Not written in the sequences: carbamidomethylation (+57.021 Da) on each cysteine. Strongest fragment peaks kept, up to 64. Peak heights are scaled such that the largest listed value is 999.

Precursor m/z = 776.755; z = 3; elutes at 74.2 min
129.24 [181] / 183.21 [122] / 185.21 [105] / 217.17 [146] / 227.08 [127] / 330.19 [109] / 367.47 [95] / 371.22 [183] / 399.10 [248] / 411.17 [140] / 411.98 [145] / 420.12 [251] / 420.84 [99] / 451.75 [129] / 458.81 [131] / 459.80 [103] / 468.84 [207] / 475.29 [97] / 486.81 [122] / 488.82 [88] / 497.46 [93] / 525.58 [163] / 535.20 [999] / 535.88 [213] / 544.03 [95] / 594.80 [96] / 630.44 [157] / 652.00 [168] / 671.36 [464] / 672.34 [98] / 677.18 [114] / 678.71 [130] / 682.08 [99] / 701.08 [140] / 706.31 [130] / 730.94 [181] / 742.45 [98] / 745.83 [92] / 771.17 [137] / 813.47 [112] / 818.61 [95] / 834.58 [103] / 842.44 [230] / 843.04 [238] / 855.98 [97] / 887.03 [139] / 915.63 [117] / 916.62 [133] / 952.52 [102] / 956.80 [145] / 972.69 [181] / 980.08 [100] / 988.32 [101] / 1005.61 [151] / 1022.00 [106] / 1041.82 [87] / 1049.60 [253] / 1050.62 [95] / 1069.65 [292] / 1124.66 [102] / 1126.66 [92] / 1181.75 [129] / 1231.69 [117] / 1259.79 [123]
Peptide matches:
  ERQAADAPPLPLPGPFPVATQR (prob. 99%)
Modified residues: none | Elemental formula: C105H166N30O30 | Taxon: Methylorubrum extorquens | Stretches of unproven order: E1-A5, D6-A7, P11-L12, F16-V18, A19-R22
Identified fragments:
468.84: b9²⁺
475.29: y4
486.81: y9²⁺
525.58: b10²⁺
535.20: y10²⁺
630.44: b12²⁺
671.36: b6 or y6
742.45: b7
818.61: y7
887.03: y17²⁺
915.63: y8
972.69: y9
1049.60: b10
1050.62: b10 M+1
1069.65: y10
1259.79: b12

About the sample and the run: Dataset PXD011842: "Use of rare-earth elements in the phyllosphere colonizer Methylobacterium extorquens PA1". This sample is of Methylorubrum extorquens PA1 origin. enzyme=trypsin. Acquisition: HCD on Orbitrap Fusion. Fragments were measured at unit resolution, so match them within 0.5 m/z.